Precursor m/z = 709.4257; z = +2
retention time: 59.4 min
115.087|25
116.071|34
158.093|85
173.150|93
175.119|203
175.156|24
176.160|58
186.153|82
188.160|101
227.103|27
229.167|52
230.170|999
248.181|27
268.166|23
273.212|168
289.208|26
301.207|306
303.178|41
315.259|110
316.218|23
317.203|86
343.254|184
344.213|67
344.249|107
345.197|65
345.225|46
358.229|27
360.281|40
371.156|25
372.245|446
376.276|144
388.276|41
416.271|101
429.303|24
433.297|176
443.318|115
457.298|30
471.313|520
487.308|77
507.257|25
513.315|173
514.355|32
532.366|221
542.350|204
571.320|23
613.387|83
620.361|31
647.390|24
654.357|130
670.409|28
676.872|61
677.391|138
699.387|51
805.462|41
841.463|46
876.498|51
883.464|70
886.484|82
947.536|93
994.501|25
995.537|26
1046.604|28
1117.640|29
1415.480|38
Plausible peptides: {"(+229.16)-AAVAAGTDVGK(+229.16)": "very strong, 99%"}
Mods: a TMT 6/10/11-plex tag on the N-terminus and a TMT 6/10/11-plex tag on K11
Chemical formula: C56[13C]8H110N14[15N]2O19
Theoretical neutral mass: 1416.8342 Da
Precursor error: +1.8 ppm
Measured neutral mass: 1416.837 Da
Order taken from the database: none
Ions assigned:
* 230.170 = intact tag
* 273.212 = a(1)
* 301.207 = b(1)
* 344.249 = a(2)
* 372.245 = b(2)
* 376.276 = y(1)
* 416.271 = y(2)-NH3
* 433.297 = y(2)
* 443.318 = a(3)
* 471.313 = b(3)
* 514.355 = y(3)-H2O
* 532.366 = y(3)
* 542.350 = b(4)
* 613.387 = b(5)
* 647.390 = y(4)
* 670.409 = b(6)
* 805.462 = y(6)
* 876.498 = y(7)
* 886.484 = b(8)
* 947.536 = y(8)
* 1046.604 = y(9)
* 1117.640 = y(10)

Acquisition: Taxonomy: Emiliania huxleyi. Protein cleavage by trypsin. Measured on Q Exactive HF (HCD).